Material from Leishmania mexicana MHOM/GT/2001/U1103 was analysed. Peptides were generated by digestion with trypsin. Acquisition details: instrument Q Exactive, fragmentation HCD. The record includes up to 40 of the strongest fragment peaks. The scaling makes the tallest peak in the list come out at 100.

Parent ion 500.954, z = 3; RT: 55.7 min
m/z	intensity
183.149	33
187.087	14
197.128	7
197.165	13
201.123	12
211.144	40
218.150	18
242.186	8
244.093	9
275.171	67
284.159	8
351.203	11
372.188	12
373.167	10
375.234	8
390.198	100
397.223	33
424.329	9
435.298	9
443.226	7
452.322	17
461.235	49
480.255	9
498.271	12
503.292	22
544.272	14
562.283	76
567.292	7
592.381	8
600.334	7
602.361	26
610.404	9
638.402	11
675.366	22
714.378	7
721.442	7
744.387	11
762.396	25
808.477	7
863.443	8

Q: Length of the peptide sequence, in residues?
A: The peptide is 14 residues long.

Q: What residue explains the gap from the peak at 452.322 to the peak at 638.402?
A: Gap: 186.080 | Match: tryptophan (W) | Residue mass: 186.079

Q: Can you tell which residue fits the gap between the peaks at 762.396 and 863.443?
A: The observed gap, 101.047, agrees with the residue mass of threonine (T), 101.048.

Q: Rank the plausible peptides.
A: KLPLWTSLTAN(deam)GAK, 99%

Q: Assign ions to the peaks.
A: 183.15 [internal LP-CO]; 187.09 [y4-NH3(2+)]; 201.12 [y2-NH3]; 211.14 [internal LP]; 218.15 [y2]; 242.19 [b2]; 244.09 [internal AN(deam)G]; 275.17 [y3]; 372.19 [y4-H2O]; 373.17 [y4-NH3]; 390.20 [y4]; 397.22 [internal PLW]; 424.33 [a4]; 435.30 [b4-NH3]; 452.32 [b4]; 461.24 [y5]; 498.27 [internal PLWT]; 544.27 [y6-H2O]; 562.28 [y6]; 610.40 [a5]; 638.40 [b5]; 675.37 [y7]; 721.44 [b6-H2O]; 744.39 [y8-H2O]; 762.40 [y8]; 808.48 [b7-H2O]; 863.44 [y9]

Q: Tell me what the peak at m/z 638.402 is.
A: m/z 638.402 = b5; the first 5 residues (KLPLW), charge 1+.

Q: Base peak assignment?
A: The annotation at m/z 390.198 is y4, which stands for the last 4 residues (NGAK), charge 1+.

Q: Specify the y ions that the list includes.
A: y2, y3, y4, y5, y6, y7, y8 and y9.